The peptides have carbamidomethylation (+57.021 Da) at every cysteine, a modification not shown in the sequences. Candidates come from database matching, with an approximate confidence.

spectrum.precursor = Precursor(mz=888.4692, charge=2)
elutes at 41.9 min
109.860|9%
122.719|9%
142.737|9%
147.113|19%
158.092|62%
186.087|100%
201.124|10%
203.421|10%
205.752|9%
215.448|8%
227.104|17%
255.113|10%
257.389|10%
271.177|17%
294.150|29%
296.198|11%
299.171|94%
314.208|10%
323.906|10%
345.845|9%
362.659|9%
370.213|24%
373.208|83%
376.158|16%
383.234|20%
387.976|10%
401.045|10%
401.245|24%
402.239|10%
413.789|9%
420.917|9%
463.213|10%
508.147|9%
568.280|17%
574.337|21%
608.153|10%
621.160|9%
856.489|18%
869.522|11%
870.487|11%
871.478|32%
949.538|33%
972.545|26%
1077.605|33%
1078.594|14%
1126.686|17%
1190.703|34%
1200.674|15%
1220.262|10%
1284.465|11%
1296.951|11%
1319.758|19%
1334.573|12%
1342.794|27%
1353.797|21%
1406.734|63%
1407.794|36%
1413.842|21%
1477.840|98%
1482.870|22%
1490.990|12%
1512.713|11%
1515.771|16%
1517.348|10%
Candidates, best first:
1. NALASEIQGLRTVEM[Oxidation]K (fairly confident)
PTMs: oxidation on M15
Elemental formula: C74H130N22O26S
Theoretical neutral mass: 1774.9247 Da
Error: -0.5 ppm
Intensity explained: 31%
Taxon: Homo sapiens
Observed mass: 1774.924 Da
Order taken from the database: N1-A2, S5-E14
Ions assigned: {"147.113": "y1", "294.150": "y2", "1406.734": "y12", "186.087": "b2", "299.171": "b3", "370.213": "b4", "568.280": "b6-H2O", "158.092": "a2", "271.177": "a3", "376.158": "internal VEM[Oxidation]"}

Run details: The sample was taken from Homo sapiens. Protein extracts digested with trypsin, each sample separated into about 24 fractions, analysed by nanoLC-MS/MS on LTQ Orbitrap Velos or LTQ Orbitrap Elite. Proteins were proteolysed with trypsin. Which fragmentation method? HCD.